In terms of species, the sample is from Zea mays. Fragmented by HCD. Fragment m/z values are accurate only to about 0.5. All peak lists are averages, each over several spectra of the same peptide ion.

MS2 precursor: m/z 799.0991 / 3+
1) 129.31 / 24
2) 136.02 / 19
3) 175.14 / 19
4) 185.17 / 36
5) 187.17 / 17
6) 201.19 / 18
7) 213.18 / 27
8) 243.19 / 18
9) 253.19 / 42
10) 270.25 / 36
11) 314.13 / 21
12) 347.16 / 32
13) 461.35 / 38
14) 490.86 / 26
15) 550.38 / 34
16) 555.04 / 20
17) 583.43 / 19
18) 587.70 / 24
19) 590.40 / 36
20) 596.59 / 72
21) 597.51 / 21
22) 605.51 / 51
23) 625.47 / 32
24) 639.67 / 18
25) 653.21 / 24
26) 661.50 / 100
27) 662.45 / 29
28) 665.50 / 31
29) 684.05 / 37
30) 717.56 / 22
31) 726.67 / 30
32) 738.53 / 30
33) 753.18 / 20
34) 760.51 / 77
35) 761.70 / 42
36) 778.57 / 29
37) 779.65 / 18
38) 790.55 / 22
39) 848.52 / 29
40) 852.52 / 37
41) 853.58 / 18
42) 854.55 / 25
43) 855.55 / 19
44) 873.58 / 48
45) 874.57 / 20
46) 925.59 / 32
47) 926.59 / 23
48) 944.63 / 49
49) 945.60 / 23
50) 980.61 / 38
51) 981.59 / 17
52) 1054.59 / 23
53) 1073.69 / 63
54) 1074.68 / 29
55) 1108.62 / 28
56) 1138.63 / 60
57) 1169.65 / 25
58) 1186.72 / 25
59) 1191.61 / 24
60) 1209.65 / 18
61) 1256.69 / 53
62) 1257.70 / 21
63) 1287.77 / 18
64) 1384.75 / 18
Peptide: LRPEELNQQTIEALVAESNLK
Confidence in the match: 99%
Modifications: none; Elemental formula: C103H175N29O36; Intensity explained: 58%; Bond coverage: 14 of 20; Order not fixed by the main ion series: L1-R2, P3-E5, S18-K21
Fragment matches:
1) 129.31 / 24 "n/a"
2) 136.02 / 19 "b(2) 2+"
3) 175.14 / 19 "n/a"
4) 185.17 / 36 "n/a"
5) 187.17 / 17 "n/a"
6) 201.19 / 18 "n/a"
7) 213.18 / 27 "n/a"
8) 243.19 / 18 "y(2)-NH3"
9) 253.19 / 42 "n/a"
10) 270.25 / 36 "b(2)"
11) 314.13 / 21 "n/a"
12) 347.16 / 32 "n/a"
13) 461.35 / 38 "y(4)"
14) 490.86 / 26 "b(8) 2+"
15) 550.38 / 34 "n/a"
16) 555.04 / 20 "b(9) 2+"
17) 583.43 / 19 "n/a"
18) 587.70 / 24 "n/a"
19) 590.40 / 36 "y(5)"
20) 596.59 / 72 "b(10)-H2O 2+"
21) 597.51 / 21 "n/a"
22) 605.51 / 51 "b(10) 2+"
23) 625.47 / 32 "b(5)"
24) 639.67 / 18 "n/a"
25) 653.21 / 24 "n/a"
26) 661.50 / 100 "y(6)"
27) 662.45 / 29 "y(6) isotope"
28) 665.50 / 31 "n/a"
29) 684.05 / 37 "n/a"
30) 717.56 / 22 "b(12)-H2O 2+"
31) 726.67 / 30 "b(12) 2+"
32) 738.53 / 30 "b(6)"
33) 753.18 / 20 "b(13)-H2O 2+"
34) 760.51 / 77 "y(7)"
35) 761.70 / 42 "y(7) isotope"
36) 778.57 / 29 "n/a"
37) 779.65 / 18 "n/a"
38) 790.55 / 22 "n/a"
39) 848.52 / 29 "n/a"
40) 852.52 / 37 "b(7)"
41) 853.58 / 18 "b(7) isotope"
42) 854.55 / 25 "n/a"
43) 855.55 / 19 "n/a"
44) 873.58 / 48 "y(8)"
45) 874.57 / 20 "y(8) isotope"
46) 925.59 / 32 "n/a"
47) 926.59 / 23 "n/a"
48) 944.63 / 49 "y(9)"
49) 945.60 / 23 "y(9) isotope"
50) 980.61 / 38 "b(8)"
51) 981.59 / 17 "b(8) isotope"
52) 1054.59 / 23 "y(19)-H2O 2+"
53) 1073.69 / 63 "y(10)"
54) 1074.68 / 29 "y(10) isotope"
55) 1108.62 / 28 "b(9)"
56) 1138.63 / 60 "n/a"
57) 1169.65 / 25 "n/a"
58) 1186.72 / 25 "y(11)"
59) 1191.61 / 24 "n/a"
60) 1209.65 / 18 "b(10)"
61) 1256.69 / 53 "n/a"
62) 1257.70 / 21 "n/a"
63) 1287.77 / 18 "y(12)"
64) 1384.75 / 18 "n/a"